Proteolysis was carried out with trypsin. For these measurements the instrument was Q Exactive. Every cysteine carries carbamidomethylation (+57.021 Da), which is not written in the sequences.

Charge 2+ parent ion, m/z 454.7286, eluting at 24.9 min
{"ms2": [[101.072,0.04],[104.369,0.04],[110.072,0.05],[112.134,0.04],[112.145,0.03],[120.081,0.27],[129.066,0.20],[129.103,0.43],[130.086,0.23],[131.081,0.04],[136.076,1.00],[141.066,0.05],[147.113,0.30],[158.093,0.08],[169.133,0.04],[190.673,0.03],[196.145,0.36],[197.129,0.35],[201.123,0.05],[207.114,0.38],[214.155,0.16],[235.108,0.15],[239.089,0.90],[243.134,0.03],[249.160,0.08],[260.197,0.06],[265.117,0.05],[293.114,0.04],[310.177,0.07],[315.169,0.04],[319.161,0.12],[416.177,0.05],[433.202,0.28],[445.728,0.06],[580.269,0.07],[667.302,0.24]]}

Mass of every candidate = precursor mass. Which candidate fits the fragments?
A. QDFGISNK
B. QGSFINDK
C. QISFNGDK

Candidate C: QISFNGDK.

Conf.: 0.99
Fragment annotation:
m/z 101.072: a(1)
m/z 120.081: F immonium
m/z 129.103: y(1)-H2O
m/z 130.086: y(1)-NH3
m/z 147.113: y(1)
m/z 214.155: a(2)
m/z 319.161: y(3)
m/z 416.177: y(4)-NH3
m/z 433.202: y(4)
m/z 445.728: prec-H2O²⁺
m/z 580.269: y(5)
m/z 667.302: y(6)